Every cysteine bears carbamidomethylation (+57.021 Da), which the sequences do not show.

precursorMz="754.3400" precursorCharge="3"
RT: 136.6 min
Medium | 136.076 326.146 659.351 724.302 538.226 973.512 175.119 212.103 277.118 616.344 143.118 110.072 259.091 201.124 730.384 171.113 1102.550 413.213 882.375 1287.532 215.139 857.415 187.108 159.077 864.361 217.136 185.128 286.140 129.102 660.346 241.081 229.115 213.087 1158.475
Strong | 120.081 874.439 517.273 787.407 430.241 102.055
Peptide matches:
* PNNPDWGTFEEVSGNVSPGTR via the M+1 peak, 90%
Mods: none | Calculated mass: 2259.0192 Da | Protein: Fibrinogen alpha chain (FGA, P02671) | Position in protein: 405-425 | Species: Homo sapiens | Stretches of unproven order: P1-N2, P4-D5, G7-T8, F9-E10, P18-T20
Identified fragments: 102.055 imm. E, 120.081 imm. F, 159.077 internal GT, 175.119 y1, 187.108 internal VS, 212.103 b2, 213.087 internal PD, 241.081 internal EE-H2O, 259.091 internal EE, 277.118 internal FE, 326.146 b3, 413.213 y4-NH3, 430.241 y4, 517.273 y5, 538.226 b5, 616.344 y6, 724.302 b6, 730.384 y7, 787.407 y8, 857.415 y9-NH3, 864.361 b8-H2O, 874.439 y9, 882.375 b8, 973.512 y10, 1102.550 y11, 1158.475 b10, 1287.532 b11

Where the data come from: Species: Homo sapiens. The sample: material: formalin-fixed paraffin-embedded tumor tissue; clinical group: diffuse large B-cell lymphoma; mixed: patient tumor and super-SILAC cell line standard; extract: tryptic peptides, strong anion exchange fractionation. The digesting enzyme was trypsin. Fragmentation was carried out by HCD.